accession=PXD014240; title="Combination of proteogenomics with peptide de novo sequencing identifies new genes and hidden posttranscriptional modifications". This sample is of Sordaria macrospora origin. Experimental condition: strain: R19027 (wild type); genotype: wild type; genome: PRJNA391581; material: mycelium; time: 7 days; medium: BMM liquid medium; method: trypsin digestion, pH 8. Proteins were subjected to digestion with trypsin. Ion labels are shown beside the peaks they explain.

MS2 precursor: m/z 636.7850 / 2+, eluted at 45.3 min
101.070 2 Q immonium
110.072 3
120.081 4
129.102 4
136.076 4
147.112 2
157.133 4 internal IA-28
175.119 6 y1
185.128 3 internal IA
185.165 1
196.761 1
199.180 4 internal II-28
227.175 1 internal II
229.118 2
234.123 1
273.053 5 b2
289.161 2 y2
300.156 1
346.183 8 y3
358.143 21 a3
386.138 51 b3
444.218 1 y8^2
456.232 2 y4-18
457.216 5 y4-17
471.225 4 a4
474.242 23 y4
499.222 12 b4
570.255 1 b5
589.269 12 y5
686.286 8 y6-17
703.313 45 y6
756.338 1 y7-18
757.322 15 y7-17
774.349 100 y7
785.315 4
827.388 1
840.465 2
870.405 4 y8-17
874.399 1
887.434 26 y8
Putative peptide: C(pyrocam)EIIANDQGNR
Match confidence: leaning
Neutral mass: 1271.555 Da